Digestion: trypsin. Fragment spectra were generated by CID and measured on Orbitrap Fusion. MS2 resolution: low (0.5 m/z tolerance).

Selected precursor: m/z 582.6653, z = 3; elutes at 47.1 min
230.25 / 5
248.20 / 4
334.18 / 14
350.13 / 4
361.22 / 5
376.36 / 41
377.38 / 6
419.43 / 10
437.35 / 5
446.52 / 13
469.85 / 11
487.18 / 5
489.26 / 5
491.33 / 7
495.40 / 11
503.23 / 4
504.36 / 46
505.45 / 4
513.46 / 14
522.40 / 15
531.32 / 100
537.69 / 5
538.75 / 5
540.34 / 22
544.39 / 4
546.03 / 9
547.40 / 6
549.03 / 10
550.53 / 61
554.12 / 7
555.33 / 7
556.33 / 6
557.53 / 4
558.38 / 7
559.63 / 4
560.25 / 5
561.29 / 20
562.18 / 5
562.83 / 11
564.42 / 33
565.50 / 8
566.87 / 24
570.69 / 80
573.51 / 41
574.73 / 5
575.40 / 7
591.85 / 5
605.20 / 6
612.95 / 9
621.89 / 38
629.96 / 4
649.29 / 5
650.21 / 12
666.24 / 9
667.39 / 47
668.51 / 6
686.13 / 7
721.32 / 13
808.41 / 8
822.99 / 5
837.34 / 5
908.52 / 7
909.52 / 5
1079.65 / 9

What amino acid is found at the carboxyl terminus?
Lysine (K).

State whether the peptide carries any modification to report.
Yes, this peptide carries a TMT 6/10/11-plex tag on the N-terminus, acetylation on K8 and a TMT 6/10/11-plex tag on K11.

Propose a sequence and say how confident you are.
[TMT6plex]-ASYVASTK[Acetyl]YQK[TMT6plex] - 0.99

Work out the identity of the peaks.
531.32  b8-H2O++
667.39  y3+
504.36  y2+
376.36  y1+
621.89  b9++
513.46  y6++
334.18  y3++
721.32  b5+
446.52  b7-H2O++
469.85  y5++
419.43  y4++
549.03  y7++
1079.65  b8+
612.95  b9-H2O++
808.41  b6+
686.13  b10++
668.51  y3+ M+1
377.38  y1+ M+1
361.22  b5++
505.45  y2+ M+1

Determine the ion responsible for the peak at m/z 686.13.
Peak at m/z 686.13, assigned b10++: the first 10 residues (ASYVASTKYQ), charge 2+.

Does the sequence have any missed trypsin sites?
Missed cleavages: none.

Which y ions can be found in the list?
y1, y2, y3, y4, y5, y6 and y7.

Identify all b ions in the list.
b5, b6, b8, b9 and b10.